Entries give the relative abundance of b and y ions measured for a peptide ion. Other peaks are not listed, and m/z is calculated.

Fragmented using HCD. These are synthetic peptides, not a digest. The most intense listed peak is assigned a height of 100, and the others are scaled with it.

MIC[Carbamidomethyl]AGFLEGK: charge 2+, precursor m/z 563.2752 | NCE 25
	204.13,6 = y2
	245.13,25 = b2
	333.18,3 = y3
	405.16,12 = b3
	441.21,25 = y8^2+
	446.26,4 = y4
	476.20,2 = b4
	497.75,10 = y9^2+
	593.33,2 = y5
	650.35,20 = y6
	721.39,25 = y7
	881.42,100 = y8
	994.50,9 = y9

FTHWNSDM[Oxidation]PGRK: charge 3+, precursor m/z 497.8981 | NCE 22
	147.11,9 = y1
	229.15,21 = y4^2+
	249.12,23 = b2
	302.67,67 = y5^2+
	360.18,3 = y6^2+
	360.24,3 = y3
	386.18,20 = b3
	387.17,2 = b6^2+
	403.69,11 = y7^2+
	444.69,30 = b7^2+
	457.29,86 = y4
	460.72,18 = y8^2+
	518.20,26 = b8^2+
	553.76,80 = y9^2+
	572.26,8 = b4
	604.32,12 = y5
	622.29,100 = y10^2+
	672.81,15 = y11^2+
	686.30,3 = b5
	719.35,2 = y6
	773.34,6 = b6
	888.36,42 = b7
	1035.40,8 = b8

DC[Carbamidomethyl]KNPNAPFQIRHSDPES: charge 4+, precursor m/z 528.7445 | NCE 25
	106.05,37 = y1
	276.06,17 = b2
	308.13,2 = b5^2+
	332.15,33 = y3
	365.15,29 = b6^2+
	400.67,24 = b7^2+
	404.16,8 = b3
	438.21,6 = y11^3+
	447.17,1 = y4
	518.20,29 = b4
	526.92,3 = b13^3+
	532.26,30 = y14^3+
	555.94,6 = b14^3+
	594.28,55 = b15^3+
	608.29,6 = y10^2+
	612.97,25 = y16^3+
	626.63,5 = b16^3+
	656.82,100 = y11^2+
	666.31,5 = y17^3+
	669.64,35 = b17^3+
	692.34,30 = y12^2+
	729.30,5 = b6
	749.36,6 = y13^2+
	797.88,3 = y14^2+
	800.34,4 = b7
	890.91,4 = b15^2+

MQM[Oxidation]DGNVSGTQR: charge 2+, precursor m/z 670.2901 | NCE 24
	175.12,9 = y1
	260.11,75 = b2
	303.18,9 = y2
	404.23,6 = y3
	407.14,20 = b3
	461.25,35 = y4
	522.17,17 = b4
	540.74,32 = y10^2+
	548.28,99 = y5
	579.19,4 = b5
	604.77,38 = y11^2+
	647.35,31 = y6
	693.23,13 = b6
	761.39,12 = y7
	792.30,29 = b7
	818.41,31 = y8
	879.33,7 = b8
	933.44,48 = y9
	1037.40,2 = b10
	1080.47,100 = y10
	1165.46,3 = b11
	1208.53,3 = y11